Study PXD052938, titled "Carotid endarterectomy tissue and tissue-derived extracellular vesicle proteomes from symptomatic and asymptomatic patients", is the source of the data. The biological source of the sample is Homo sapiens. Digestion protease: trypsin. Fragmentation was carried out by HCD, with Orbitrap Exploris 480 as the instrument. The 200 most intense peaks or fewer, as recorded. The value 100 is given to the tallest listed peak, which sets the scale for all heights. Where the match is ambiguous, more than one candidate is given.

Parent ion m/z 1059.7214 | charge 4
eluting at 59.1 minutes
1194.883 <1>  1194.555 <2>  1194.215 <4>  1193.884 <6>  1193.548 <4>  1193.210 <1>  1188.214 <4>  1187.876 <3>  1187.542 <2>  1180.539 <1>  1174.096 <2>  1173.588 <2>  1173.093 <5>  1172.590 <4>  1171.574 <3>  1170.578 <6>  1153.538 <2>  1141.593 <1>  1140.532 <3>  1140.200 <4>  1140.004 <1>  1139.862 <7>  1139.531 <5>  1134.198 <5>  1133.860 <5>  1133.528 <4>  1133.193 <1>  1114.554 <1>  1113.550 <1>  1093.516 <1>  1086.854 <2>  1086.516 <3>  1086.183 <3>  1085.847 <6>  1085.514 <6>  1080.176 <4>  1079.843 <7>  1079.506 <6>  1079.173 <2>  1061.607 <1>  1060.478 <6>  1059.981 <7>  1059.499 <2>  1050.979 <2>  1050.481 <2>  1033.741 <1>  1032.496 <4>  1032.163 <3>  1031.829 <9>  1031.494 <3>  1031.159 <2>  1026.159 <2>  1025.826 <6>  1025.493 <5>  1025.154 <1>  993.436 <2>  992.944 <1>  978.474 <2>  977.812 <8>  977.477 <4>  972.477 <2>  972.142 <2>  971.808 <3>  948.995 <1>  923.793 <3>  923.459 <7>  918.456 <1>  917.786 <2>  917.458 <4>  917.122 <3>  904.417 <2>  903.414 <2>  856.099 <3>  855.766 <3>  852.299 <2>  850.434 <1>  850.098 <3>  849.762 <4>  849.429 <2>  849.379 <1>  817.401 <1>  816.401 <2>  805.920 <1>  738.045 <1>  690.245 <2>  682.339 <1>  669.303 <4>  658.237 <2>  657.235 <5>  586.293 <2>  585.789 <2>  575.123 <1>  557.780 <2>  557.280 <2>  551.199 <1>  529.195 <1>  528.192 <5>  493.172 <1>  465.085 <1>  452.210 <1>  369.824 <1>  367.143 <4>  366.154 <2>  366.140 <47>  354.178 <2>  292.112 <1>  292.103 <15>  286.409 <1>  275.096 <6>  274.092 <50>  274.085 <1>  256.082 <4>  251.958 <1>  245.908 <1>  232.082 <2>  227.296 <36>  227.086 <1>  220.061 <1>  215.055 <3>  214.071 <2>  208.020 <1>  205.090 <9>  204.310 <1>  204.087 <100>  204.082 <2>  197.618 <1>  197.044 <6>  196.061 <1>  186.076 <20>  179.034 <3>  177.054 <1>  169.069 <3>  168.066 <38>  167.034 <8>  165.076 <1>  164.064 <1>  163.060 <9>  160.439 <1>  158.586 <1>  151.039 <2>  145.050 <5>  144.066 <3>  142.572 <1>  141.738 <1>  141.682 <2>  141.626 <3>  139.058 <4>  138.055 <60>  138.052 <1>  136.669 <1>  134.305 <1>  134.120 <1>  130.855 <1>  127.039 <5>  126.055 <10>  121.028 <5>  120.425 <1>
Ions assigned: none
Peptide call: unknown
Neutral mass: 4234.856 Da